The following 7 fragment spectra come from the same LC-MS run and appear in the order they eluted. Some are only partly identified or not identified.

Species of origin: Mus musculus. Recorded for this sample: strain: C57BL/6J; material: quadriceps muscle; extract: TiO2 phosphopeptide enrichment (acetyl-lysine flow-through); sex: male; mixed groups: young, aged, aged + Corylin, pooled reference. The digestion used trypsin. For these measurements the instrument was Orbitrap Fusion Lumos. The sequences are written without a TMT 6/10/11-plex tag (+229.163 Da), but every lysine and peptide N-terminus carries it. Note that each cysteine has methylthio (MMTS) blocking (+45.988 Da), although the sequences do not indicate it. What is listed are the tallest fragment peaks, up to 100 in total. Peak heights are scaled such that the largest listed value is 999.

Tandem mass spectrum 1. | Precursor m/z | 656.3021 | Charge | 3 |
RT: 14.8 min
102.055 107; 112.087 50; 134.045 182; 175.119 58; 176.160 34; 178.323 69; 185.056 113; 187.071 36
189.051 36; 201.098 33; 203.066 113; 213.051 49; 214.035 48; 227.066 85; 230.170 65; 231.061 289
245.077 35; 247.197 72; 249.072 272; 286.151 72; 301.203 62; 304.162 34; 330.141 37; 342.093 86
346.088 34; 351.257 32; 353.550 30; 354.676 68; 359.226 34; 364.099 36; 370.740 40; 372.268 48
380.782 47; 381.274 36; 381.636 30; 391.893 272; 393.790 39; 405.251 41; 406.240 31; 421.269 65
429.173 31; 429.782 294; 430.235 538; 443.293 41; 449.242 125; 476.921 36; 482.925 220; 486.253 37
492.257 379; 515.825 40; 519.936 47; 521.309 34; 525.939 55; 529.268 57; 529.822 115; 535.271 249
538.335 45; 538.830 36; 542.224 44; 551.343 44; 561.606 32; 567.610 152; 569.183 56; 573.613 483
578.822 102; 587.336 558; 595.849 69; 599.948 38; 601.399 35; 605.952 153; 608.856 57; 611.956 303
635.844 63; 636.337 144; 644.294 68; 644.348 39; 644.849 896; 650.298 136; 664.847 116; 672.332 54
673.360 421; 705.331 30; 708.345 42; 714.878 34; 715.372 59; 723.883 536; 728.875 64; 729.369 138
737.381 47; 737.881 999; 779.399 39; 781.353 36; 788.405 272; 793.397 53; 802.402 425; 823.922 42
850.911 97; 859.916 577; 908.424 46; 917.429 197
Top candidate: KRDAEDDGEEDDD (confidence 99%)
Modifications: only the fixed ones
Matched peaks: 134.045: y1; 249.072: y2; 364.099: y3; 372.268: b2++; 429.782: b3++; 529.822: b5++; 587.336: b6++; 644.849: b7++; 673.360: b8++; 737.881: b9++; 802.402: b10++; 859.916: b11++; 917.429: b12++; 231.061: y2-H2O; 346.088: y3-H2O; 421.269: b3-NH3++; 521.309: b5-NH3++; 578.822: b6-NH3++; 635.844: b7-H2O++; 636.337: b7-NH3++; 664.847: b8-NH3++; 728.875: b9-H2O++; 729.369: b9-NH3++; 793.397: b10-H2O++; 850.911: b11-H2O++; 908.424: b12-H2O++; 650.298: parent-H2O+++; 187.071: internal DA; 227.066: internal ED-H2O; 245.077: internal ED; 102.055: immonium E; 112.087: immonium R-NH3; 230.170: cleaved tag

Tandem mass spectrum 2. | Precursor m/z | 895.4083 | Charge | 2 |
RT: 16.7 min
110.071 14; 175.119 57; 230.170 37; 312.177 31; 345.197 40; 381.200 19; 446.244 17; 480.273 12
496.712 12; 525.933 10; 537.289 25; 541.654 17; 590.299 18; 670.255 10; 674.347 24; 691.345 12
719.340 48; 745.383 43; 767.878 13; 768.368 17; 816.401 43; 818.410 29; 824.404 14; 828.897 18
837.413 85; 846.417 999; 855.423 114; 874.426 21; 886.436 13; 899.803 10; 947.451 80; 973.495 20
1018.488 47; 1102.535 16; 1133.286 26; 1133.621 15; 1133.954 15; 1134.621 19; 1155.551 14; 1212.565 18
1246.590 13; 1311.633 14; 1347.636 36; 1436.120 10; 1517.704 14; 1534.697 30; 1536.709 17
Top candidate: DTGSEVEAHGVS[Phospho]HR (confidence 99%)
Modifications: phosphorylation on S12
Matched peaks: 175.119: y1; 312.177: y2; 345.197: b1; 446.244: b2; 590.299: b4; 719.340: b5; 818.410: b6; 947.451: b7; 1018.488: b8; 1155.551: b9; 1212.565: b10; 1311.633: b11; 381.200: y3-H3PO4; 537.289: y5-H3PO4; 674.347: y6-H3PO4; 745.383: y7-H3PO4; 874.426: y8-H3PO4; 973.495: y9-H3PO4; 1102.535: y10-H3PO4; 1246.590: y12-H3PO4; 1347.636: y13-H3PO4; 1517.704: b13-H3PO4; 691.345: a5; 846.417: parent-H3PO4++; 110.071: immonium H; 230.170: cleaved tag

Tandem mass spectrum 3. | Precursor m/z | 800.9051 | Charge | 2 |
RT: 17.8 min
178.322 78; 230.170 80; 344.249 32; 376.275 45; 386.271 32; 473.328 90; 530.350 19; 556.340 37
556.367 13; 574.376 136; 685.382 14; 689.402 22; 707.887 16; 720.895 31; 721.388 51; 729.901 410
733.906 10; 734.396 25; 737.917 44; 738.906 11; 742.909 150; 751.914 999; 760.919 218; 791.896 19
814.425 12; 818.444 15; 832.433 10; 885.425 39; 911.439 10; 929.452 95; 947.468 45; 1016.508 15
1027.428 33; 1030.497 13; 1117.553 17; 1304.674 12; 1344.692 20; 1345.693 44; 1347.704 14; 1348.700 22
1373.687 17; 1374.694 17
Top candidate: RTS[Phospho]EEDTPK (confidence 75%) / RT[Phospho]SEEDTPK (confidence 20%)
The peaks do not settle the modification site.
Matched peaks under the best match: 376.275: y1; 473.328: y2; 574.376: y3; 689.402: y4; 818.444: y5; 386.271: b1; 1027.428: b6; 556.367: y3-H2O; 1016.508: y7-H3PO4; 1117.553: y8-H3PO4; 556.340: b3-H3PO4; 685.382: b4-H3PO4; 814.425: b5-H3PO4; 929.452: b6-H3PO4; 1030.497: b7-H3PO4; 751.914: parent-H3PO4++; 791.896: parent-H2O++; 230.170: cleaved tag

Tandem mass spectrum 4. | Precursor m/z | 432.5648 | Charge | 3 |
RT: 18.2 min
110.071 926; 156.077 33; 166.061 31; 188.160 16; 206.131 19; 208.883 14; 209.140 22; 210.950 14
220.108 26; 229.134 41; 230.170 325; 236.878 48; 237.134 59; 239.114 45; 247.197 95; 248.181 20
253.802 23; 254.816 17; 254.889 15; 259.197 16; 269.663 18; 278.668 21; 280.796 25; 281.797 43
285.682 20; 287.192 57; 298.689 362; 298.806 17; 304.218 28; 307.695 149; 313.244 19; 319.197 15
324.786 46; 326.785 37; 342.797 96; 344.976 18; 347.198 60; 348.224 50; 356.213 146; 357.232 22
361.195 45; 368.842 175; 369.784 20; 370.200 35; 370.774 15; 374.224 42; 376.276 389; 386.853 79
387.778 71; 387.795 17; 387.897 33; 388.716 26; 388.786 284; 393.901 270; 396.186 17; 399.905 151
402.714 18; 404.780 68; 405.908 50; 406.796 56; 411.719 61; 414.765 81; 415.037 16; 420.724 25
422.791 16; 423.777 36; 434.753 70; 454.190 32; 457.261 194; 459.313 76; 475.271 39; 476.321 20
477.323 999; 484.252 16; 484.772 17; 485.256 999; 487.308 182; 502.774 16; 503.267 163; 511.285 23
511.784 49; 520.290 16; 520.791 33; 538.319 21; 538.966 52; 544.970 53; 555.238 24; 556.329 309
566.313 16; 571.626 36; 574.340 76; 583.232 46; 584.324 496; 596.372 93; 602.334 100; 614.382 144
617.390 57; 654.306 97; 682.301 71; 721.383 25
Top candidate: GS[Phospho]EVHTK (confidence 99%)
Modifications: phosphorylation on S2
Matched peaks: 376.276: y1; 477.323: y2; 614.382: y3; 307.695: y3++; 357.232: y4++; 287.192: b1; 454.190: b2; 583.232: b3; 682.301: b4; 459.313: y2-H2O; 596.372: y3-H2O; 298.689: y3-H2O++; 348.224: y4-H2O++; 356.213: b2-H3PO4; 485.256: b3-H3PO4; 584.324: b4-H3PO4; 721.383: b5-H3PO4; 361.195: b5-H3PO4++; 411.719: b6-H3PO4++; 259.197: a1; 555.238: a3; 654.306: a4; 399.905: parent-H3PO4+++; 209.140: internal VH-CO; 237.134: internal VH; 239.114: internal HT; 110.071: immonium H; 230.170: cleaved tag

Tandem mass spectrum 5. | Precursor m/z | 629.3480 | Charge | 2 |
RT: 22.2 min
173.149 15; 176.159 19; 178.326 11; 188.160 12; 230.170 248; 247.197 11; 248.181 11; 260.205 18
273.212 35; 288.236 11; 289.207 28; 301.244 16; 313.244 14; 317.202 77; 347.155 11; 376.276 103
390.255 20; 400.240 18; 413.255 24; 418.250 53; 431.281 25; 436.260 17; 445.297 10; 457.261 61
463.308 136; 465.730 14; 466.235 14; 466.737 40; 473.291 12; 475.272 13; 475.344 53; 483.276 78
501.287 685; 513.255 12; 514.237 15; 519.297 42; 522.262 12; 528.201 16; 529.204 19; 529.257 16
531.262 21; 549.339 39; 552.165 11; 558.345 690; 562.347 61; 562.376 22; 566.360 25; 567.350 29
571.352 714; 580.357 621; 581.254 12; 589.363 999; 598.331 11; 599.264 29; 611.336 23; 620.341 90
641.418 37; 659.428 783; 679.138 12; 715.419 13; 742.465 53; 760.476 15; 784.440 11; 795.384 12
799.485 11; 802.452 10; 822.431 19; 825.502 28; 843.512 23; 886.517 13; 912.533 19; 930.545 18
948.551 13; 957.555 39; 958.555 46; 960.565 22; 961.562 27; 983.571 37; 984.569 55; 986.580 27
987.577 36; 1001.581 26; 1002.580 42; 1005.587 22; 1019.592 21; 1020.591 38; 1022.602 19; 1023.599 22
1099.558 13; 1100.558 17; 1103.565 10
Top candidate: STT[Phospho]PVSK (confidence 98%)
Modifications: phosphorylation on T3
Matched peaks: 376.276: y1; 463.308: y2; 562.376: y3; 659.428: y4; 317.202: b1; 418.250: b2; 599.264: b3; 795.384: b5; 445.297: y2-H2O; 641.418: y4-H2O; 742.465: y5-H3PO4; 822.431: y5-H2O; 843.512: y6-H3PO4; 400.240: b2-H2O; 501.287: b3-H3PO4; 581.254: b3-H2O; 784.440: b6-H3PO4; 289.207: a1; 390.255: a2; 580.357: parent-H3PO4++; 620.341: parent-H2O++; 230.170: cleaved tag

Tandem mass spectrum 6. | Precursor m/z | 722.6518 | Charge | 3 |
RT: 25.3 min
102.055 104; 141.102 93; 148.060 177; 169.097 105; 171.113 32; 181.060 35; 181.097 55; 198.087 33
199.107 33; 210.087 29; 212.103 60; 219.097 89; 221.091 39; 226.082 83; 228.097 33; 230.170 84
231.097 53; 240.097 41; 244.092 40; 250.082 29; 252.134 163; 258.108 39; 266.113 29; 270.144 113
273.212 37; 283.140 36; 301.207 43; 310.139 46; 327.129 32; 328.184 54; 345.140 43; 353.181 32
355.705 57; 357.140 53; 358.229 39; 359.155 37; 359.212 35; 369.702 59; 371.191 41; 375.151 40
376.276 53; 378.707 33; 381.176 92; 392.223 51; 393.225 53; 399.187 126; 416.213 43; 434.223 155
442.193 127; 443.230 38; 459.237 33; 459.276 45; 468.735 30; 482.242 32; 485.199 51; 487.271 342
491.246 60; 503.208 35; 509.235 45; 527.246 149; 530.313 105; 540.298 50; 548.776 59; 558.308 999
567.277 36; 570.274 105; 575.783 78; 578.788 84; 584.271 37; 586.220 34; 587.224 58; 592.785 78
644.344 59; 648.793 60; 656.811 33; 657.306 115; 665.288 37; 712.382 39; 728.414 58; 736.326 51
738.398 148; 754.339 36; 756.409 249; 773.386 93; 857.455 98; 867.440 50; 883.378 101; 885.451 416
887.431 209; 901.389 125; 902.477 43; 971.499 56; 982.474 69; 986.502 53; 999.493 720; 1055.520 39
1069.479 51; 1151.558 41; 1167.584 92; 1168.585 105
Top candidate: AGEAPTENPAPATEQS[Phospho]SAE (confidence 50%) / AGEAPTENPAPATEQSS[Phospho]AE (confidence 35%) / AGEAPTENPAPAT[Phospho]EQSSAE (confidence 10%)
The peaks do not settle the modification site.
Matched peaks under the best match: 148.060: y1; 219.097: y2; 301.207: b1; 358.229: b2; 487.271: b3; 558.308: b4; 756.409: b6; 885.451: b7; 999.493: b8; 1167.584: b10; 375.151: y4-H3PO4; 503.208: y5-H3PO4; 901.389: y9-H3PO4; 1069.479: y11-H3PO4; 540.298: b4-H2O; 738.398: b6-H2O; 867.440: b7-H2O; 982.474: b8-NH3; 273.212: a1; 459.276: a3; 530.313: a4; 728.414: a6; 857.455: a7; 971.499: a8; 141.102: internal AP-CO; 169.097: internal AP; 171.113: internal PT-CO; 181.097: internal PT-H2O; 199.107: internal PT; 212.103: internal NP; 226.082: internal EN-H2O; 231.097: internal TE; 240.097: internal EQ-H2O; 244.092: internal EN; 252.134: internal APT-H2O; 258.108: internal EQ; 270.144: internal APT; 283.140: internal NPA; 327.129: internal TEN-H2O; 345.140: internal TEN; 359.155: internal TEQ; 399.187: internal EAPT; 442.193: internal PTEN; 527.246: internal PATEQ; 567.277: internal PAPATE; 102.055: immonium E; 230.170: cleaved tag; 1168.585: b10 13C

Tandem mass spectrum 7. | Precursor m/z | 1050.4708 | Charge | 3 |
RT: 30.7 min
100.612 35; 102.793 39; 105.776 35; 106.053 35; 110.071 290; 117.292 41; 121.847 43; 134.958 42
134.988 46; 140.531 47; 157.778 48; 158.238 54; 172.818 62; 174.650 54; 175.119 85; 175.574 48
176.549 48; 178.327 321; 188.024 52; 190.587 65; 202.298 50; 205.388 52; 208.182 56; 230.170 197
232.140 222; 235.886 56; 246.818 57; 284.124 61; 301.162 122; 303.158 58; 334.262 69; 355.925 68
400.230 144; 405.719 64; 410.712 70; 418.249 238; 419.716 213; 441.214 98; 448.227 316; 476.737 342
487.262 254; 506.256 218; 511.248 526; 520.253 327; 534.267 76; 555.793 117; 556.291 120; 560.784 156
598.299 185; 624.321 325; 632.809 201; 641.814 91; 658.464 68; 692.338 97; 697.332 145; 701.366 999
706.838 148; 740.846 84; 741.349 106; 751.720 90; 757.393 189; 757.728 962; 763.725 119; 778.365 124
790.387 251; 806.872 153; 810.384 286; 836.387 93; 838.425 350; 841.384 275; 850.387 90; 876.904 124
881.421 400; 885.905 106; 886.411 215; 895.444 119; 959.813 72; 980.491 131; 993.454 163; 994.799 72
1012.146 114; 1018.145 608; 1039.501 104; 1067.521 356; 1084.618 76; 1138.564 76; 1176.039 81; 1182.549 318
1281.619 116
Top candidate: TSPADHGGSVGSESGGSAVDSVAGEHSVS[Phospho]GR (confidence 99%)
Modifications: phosphorylation on S29
Matched peaks: 175.119: y1; 232.140: y2; 418.249: b2; 701.366: b5; 838.425: b6; 419.716: b6++; 895.444: b7; 448.227: b7++; 476.737: b8++; 1039.501: b9; 520.253: b9++; 1138.564: b10; 598.299: b11++; 641.814: b12++; 778.365: b15++; 806.872: b16++; 850.387: b17++; 885.905: b18++; 301.162: y3-H3PO4; 400.230: y4-H3PO4; 487.262: y5-H3PO4; 624.321: y6-H3PO4; 810.384: y8-H3PO4; 881.421: y9-H3PO4; 441.214: y9-H3PO4++; 980.491: y10-H3PO4; 1067.521: y11-H3PO4; 534.267: y11-H3PO4++; 1182.549: y12-H3PO4; 1281.619: y13-H3PO4; 1176.039: y26-H3PO4++; 410.712: b6-H2O++; 511.248: b9-H2O++; 560.784: b10-H2O++; 632.809: b12-H2O++; 697.332: b13-H2O++; 740.846: b14-H2O++; 841.384: b17-H2O++; 876.904: b18-H2O++; 284.124: internal PAD; 110.071: immonium H; 230.170: cleaved tag; 741.349: b14-H2O++ 13C; 886.411: b18++ 13C